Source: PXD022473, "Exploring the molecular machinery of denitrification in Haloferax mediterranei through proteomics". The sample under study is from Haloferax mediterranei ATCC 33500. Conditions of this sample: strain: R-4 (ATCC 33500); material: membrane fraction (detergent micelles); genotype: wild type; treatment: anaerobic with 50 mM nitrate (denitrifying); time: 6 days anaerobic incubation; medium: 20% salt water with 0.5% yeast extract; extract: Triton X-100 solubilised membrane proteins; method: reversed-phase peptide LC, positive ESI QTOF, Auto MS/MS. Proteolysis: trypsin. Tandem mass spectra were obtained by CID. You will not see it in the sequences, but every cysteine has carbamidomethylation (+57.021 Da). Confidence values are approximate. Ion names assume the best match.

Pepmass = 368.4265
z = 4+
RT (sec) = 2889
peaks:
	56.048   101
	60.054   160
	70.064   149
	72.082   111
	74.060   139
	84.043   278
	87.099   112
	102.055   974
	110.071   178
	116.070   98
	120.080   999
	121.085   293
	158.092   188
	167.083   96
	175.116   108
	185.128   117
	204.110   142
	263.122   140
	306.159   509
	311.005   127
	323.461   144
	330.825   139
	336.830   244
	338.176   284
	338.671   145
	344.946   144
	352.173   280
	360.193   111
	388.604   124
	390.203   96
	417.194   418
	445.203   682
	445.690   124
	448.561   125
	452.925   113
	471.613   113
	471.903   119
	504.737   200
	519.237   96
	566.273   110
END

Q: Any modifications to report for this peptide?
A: No modification to report.

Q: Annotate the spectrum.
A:
ion	m/z
imm(E)	102.055
imm(H)	110.071
imm(F)	120.080
y1-NH3	158.092
y1	175.116
y2	306.159
b5^2	352.173
y3-H2O	417.194
b7^2	445.203
b4	566.273

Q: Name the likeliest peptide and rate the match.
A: FRDFHEGFEMR [probable]

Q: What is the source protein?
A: Hsp20 type chaperone (hsp20, I3R2I7), residues 73 to 83.